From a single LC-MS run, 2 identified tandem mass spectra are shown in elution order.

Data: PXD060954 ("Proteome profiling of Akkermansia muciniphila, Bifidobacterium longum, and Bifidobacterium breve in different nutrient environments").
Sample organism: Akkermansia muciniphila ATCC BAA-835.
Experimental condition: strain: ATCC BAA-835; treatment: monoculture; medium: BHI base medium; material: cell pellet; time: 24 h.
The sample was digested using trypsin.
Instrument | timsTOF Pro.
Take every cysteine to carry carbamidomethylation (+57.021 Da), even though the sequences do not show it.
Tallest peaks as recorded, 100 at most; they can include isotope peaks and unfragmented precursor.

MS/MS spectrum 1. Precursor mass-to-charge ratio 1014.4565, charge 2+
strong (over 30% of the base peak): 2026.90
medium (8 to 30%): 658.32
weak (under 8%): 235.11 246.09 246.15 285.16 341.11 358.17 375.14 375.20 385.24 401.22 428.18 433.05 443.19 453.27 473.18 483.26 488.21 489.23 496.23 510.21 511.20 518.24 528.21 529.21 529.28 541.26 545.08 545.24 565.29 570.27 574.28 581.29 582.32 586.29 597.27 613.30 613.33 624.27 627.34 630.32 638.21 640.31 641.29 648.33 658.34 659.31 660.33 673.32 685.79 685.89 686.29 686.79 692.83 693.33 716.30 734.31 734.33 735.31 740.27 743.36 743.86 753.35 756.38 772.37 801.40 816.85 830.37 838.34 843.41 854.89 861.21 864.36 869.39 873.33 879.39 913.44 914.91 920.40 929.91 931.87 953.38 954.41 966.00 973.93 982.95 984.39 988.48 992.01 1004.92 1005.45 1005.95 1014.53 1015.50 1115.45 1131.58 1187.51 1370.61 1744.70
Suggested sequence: GILNMEPSAYAM(+15.99)CQAEAR
Assignment confidence: 0.90
From protein: ATP-dependent Clp protease ATP-binding subunit ClpX (clpX, B2UQZ1); Protein positions: 60-77; Measured neutral mass: 2026.898 Da
Ions assigned:
658.32 → b6
641.29 → b6-NH3
630.32 → a6
529.28 → b5
913.44 → b9
1744.70 → y15
1115.45 → y9
375.20 → y3
734.33 → y6
640.31 → b6-H2O
1005.95 → p-H2O²⁺ isotope
246.15 → y2
574.28 → y5
716.30 → y6-H2O
920.40 → y16-H2O²⁺
685.79 → y12²⁺
358.17 → y3-NH3
1005.45 → p-H2O²⁺

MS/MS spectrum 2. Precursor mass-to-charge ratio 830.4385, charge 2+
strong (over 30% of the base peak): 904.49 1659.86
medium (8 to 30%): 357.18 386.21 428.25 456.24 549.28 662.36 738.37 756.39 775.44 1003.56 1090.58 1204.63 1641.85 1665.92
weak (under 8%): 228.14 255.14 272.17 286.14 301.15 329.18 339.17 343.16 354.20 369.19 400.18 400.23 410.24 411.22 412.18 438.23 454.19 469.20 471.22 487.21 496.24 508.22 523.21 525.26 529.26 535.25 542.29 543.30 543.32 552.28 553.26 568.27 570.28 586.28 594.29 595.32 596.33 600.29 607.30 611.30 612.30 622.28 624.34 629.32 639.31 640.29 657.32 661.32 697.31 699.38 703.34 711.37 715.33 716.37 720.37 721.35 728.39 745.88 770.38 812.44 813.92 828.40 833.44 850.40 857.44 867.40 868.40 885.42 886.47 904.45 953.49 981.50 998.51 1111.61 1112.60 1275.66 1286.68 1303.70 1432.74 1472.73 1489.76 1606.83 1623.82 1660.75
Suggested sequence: GIGEVNSVEIIYNPR
Assignment confidence: 0.99
From protein: RNP-1 like RNA-binding protein (Amuc_0967, B2UQR4); Protein positions: 121-135; Measured neutral mass: 1658.862 Da
Ions assigned:
1659.86 → p
904.49 → y7
662.36 → y5
549.28 → y4
775.44 → y6
386.21 → y3
1204.63 → y10
1003.56 → y8
456.24 → b5
1090.58 → y9
756.39 → b8
357.18 → b4
428.25 → a5
272.17 → y2
570.28 → b6
657.32 → b7
1489.76 → y13
885.42 → b9
998.51 → b10
1472.73 → y13-NH3
1303.70 → y11
329.18 → a4
553.26 → b6-NH3
640.29 → b7-NH3
438.23 → b5-H2O
343.16 → internal EVN
1111.61 → b11
286.14 → internal GEV
339.17 → b4-H2O
639.31 → b7-H2O
228.14 → b3
629.32 → a7
301.15 → internal VNS
255.14 → y2-NH3
1432.74 → y12
542.29 → a6
400.18 → internal GEVN
552.28 → b6-H2O
857.44 → a9
1286.68 → y11-NH3
369.19 → y3-NH3
543.30 → a6 isotope